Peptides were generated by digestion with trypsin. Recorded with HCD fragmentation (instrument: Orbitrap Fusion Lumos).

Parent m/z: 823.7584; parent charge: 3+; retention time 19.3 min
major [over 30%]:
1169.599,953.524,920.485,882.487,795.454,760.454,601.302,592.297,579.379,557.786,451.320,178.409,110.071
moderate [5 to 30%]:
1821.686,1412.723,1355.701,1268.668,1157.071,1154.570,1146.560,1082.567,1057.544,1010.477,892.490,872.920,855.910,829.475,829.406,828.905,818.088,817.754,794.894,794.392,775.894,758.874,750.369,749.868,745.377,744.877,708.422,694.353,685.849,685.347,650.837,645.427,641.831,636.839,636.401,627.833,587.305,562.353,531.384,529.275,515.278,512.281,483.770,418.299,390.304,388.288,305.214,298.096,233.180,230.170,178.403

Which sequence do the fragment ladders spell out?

Neutral precursor mass: 2468.253 Da, from m/z 823.7584 at charge 3+.

With water plus a proton (19.018) as the starting point, the y ladder from the C-terminus reads:
y1 451.320: +432.302 = K(+304.21)
y2 579.379: +128.059 = Q
y3 708.422: +129.043 = E
y4 795.454: +87.032 = S
y5 882.487: +87.033 = S
y6 953.524: +71.037 = A
y7 1082.567: +129.043 = E
y8 1169.599: +87.032 = S
y9 1268.668: +99.069 = V
y10 1355.701: +87.033 = S
y11 1412.723: +57.022 = G
From the final y ion to the whole peptide (MH+): 1056.54 = a gap, left open

Reading the b ions from the N-terminus, with a proton (1.007) as the start:
b1 418.299: +417.292 = L/I with the terminal +304.21
b2 531.384: +113.085 = L/I
b3 645.427: +114.043 = N
b4 760.454: +115.027 = D
b5 920.485: +160.031 = C(+57.02)
b6 1057.544: +137.059 = H

The matched sequence, [+304.2071]-LINDC[+57.0215]HGSVSEASSEQK[+304.2071], has a theoretical mass of 2468.246 Da. Caveat: nothing in these steps tells L from I.

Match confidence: 0.99
Assignments: {"imm H": 110.071, "C[+57.0215]H internal": 298.096, "intact tag": 305.214, "a1": 390.304, "b1": 418.299, "y1": 451.320, "b6++": 529.275, "b2": 531.384, "b7++": 557.786, "y2-NH3": 562.353, "y2": 579.379, "b8-H2O++": 592.297, "b8++": 601.302, "b9-H2O++": 641.831, "b3": 645.427, "b9++": 650.837, "b10-H2O++": 685.347, "b10-H2O++ isotope": 685.849, "b10++": 694.353, "y3": 708.422, "b11-H2O++": 749.868, "b11-H2O++ isotope": 750.369, "b11++": 758.874, "b4": 760.454, "b12++": 794.392, "b12++ isotope": 794.894, "y4": 795.454, "precursor-H2O+++": 817.754, "precursor-NH3+++": 818.088, "b13-H2O++": 828.905, "b13-H2O++ isotope": 829.406, "b14-NH3++": 872.920, "y5": 882.487, "a5": 892.490, "b5": 920.485, "y6": 953.524, "b6": 1057.544, "y7": 1082.567, "y8": 1169.599, "y9": 1268.668, "y10": 1355.701, "y11": 1412.723}